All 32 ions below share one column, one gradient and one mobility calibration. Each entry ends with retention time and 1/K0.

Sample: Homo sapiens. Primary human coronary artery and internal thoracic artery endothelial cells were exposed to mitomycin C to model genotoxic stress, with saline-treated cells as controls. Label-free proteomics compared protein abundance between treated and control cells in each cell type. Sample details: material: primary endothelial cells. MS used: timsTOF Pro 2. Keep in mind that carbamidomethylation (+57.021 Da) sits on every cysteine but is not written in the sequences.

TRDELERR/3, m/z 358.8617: 5.5 min, 1/K0 0.678
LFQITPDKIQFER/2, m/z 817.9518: 41.7 min, 1/K0 1.084
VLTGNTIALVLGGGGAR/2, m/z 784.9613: 51.0 min, 1/K0 1.036
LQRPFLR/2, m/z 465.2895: 15.0 min, 1/K0 0.830
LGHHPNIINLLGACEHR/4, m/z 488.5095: 28.7 min, 1/K0 0.815
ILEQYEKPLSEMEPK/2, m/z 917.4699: 33.6 min, 1/K0 1.136
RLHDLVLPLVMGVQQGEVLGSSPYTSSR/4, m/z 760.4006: 55.2 min, 1/K0 1.020
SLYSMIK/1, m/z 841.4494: 52.9 min, 1/K0 1.183
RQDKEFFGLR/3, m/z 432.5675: 19.8 min, 1/K0 0.745
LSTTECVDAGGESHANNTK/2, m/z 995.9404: 9.1 min, 1/K0 1.135
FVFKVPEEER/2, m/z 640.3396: 28.5 min, 1/K0 0.969
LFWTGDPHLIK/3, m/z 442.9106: 40.4 min, 1/K0 0.736
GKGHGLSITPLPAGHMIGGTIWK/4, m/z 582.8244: 41.0 min, 1/K0 0.955
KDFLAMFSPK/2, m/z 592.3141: 42.5 min, 1/K0 0.912
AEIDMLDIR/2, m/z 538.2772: 38.0 min, 1/K0 0.867
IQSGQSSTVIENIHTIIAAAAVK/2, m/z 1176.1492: 55.7 min, 1/K0 1.386
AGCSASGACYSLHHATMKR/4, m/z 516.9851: 9.1 min, 1/K0 0.807
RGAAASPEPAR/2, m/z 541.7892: 5.9 min, 1/K0 0.858
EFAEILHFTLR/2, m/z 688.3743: 51.6 min, 1/K0 1.008
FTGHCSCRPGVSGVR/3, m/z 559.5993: 8.1 min, 1/K0 0.834
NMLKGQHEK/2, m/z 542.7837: 5.0 min, 1/K0 0.870
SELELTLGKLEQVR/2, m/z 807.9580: 43.3 min, 1/K0 1.078
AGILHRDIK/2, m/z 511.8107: 13.7 min, 1/K0 0.868
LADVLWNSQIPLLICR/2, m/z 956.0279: 60.9 min, 1/K0 1.160
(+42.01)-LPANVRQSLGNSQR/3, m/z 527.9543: 26.8 min, 1/K0 0.809
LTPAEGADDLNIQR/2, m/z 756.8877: 23.8 min, 1/K0 0.988
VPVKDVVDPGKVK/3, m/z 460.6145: 14.3 min, 1/K0 0.781
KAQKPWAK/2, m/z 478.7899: 5.8 min, 1/K0 0.815
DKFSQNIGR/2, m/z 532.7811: 9.7 min, 1/K0 0.853
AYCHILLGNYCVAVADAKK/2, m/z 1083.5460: 32.6 min, 1/K0 1.246
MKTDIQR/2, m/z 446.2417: 6.9 min, 1/K0 0.796
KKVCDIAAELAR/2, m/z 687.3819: 18.6 min, 1/K0 0.963